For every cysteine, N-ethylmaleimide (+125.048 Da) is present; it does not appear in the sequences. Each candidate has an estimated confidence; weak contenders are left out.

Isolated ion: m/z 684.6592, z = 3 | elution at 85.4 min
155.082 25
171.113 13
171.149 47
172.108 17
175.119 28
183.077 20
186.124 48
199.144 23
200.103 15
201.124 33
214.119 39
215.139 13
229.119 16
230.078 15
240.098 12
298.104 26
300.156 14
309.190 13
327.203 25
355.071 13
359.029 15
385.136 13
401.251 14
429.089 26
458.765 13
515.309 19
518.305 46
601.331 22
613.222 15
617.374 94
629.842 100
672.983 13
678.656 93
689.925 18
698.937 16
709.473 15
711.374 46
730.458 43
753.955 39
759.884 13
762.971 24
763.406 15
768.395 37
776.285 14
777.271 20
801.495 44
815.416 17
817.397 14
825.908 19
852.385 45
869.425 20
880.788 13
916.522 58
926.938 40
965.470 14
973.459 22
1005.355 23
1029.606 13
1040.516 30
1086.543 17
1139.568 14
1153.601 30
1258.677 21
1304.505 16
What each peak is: y_1 175.119, y_4 518.305, y_5 617.374, y_5 2+ 309.190, y_6 730.458, y_7 801.495, y_7 2+ 401.251, y_8 916.522, y_8 2+ 458.765, y_9 1029.606, y_9 2+ 515.309, y_11 2+ 601.331, y_12 1258.677, y_12 2+ 629.842, y_13 2+ 711.374, y_14 2+ 768.395, y_15 2+ 825.908, y_16 2+ 869.425, y_17 2+ 926.938, b_2 200.103, y_14-NH3 2+ 759.884, y_15-NH3 2+ 817.397, b_2-NH3 183.077, b_3-NH3 298.104, b_4-NH3 385.136, b_6-H2O 613.222, b_7-H2O 776.285, b_7-NH3 777.271, b_10-H2O 1005.355, b_13-H2O 1304.505, a_2 172.108, precursor-H2O 3+ 678.656, int. VN-CO 186.124, int. DL-CO 201.124, int. VN 214.119, int. DL 229.119, int. DN 230.078, int. LDA 300.156, int. IVN 327.203
Peptide: QADSDNYGGDLDAIVNTKR
Posterior probability: 0.99
PTMs: none
Mass error: +0.1 ppm
Backbone bonds with an ion: 14 of 18
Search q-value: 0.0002
Taxon: Drosophila melanogaster
Observed mass: 2050.956 Da

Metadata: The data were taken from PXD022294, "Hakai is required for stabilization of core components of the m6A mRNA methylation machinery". The origin of the sample is Drosophila melanogaster. Sample conditions: strain: S2R+; material: cells; silac mix: Hakai knockdown (heavy) vs lacZ control knockdown (light), forward. The peptides result from digestion with trypsin. Acquired on Q Exactive Plus with HCD.